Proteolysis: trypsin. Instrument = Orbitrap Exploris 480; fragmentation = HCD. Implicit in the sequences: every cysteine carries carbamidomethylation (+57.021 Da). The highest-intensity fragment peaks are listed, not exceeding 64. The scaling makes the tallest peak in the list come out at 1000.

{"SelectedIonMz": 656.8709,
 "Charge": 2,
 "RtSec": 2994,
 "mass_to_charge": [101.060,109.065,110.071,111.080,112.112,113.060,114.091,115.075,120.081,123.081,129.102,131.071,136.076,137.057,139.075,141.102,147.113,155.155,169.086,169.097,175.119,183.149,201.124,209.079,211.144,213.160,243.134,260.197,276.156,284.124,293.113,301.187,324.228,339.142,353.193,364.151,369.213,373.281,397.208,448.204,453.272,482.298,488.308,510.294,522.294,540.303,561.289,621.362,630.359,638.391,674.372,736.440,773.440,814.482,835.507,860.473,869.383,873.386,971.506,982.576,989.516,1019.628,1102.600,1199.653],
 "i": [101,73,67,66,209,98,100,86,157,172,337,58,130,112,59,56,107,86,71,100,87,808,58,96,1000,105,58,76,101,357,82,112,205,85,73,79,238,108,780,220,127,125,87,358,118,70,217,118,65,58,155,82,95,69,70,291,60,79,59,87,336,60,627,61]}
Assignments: 276.156 (y2) | 448.204 (y4) | 561.289 (y5) | 674.372 (y6) | 773.440 (y7) | 860.473 (y8) | 989.516 (y9) | 1102.600 (y10) | 211.144 (b2) | 324.228 (b3) | 453.272 (b4) | 540.303 (b5) | 971.506 (y9-H2O) | 522.294 (b5-H2O) | 621.362 (b6-H2O) | 112.112 (a1) | 183.149 (a2) | 213.160 (int VL) | 243.134 (int LE)
Peptide: (+26)-IALESVLLGDKE, probability 75%
Precursor neutral mass: 1311.727 Da